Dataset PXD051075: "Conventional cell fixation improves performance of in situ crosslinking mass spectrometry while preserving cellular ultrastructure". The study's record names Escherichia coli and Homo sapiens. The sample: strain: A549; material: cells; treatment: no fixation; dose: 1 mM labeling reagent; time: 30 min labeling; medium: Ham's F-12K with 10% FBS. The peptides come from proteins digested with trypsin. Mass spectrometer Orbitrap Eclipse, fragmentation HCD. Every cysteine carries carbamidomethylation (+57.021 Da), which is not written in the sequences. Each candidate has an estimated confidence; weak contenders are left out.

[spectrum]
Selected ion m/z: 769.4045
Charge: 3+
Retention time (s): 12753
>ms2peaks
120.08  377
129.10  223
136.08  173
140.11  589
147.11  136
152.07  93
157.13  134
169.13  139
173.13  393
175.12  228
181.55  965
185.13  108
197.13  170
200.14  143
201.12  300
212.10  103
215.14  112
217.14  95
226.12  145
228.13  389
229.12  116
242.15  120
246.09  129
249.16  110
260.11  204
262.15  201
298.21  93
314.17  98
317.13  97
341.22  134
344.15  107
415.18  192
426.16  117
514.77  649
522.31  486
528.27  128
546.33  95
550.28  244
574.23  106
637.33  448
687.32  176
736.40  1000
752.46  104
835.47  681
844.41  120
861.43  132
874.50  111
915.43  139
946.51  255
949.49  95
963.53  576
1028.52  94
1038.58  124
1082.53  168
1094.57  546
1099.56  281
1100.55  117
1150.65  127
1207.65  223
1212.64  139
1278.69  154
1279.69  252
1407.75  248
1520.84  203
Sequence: INLNCTQK(+56.03)ALMQVVDFLSR
Confidence: 90%
Formula: C100H168N28O30S2 | Mass error: -0.3 ppm | Intensity explained: 58% | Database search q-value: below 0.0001 | From protein: NIF3-like protein 1 (NIF3L1, Q9GZT8) | Residues: 209-227
Ion assignments: 120.08: immonium F; 157.13: AL-CO internal; 173.13: LS-CO internal; 175.12: y1+; 185.13: AL internal; 200.14: a2+; 201.12: LS internal; 228.13: b2+; 260.11: MQ internal; 262.15: y2+; 314.17: VVD internal; 341.22: b3+; 514.77: b8++; 522.31: y4+; 550.28: b9++; 637.33: y5+; 736.40: y6+; 835.47: y7+; 946.51: y8-NH3+; 963.53: y8+; 1028.52: b8+; 1082.53: b9-NH3+; 1094.57: y9+; 1099.56: b9+; 1207.65: y10+; 1212.64: b10+; 1278.69: y11+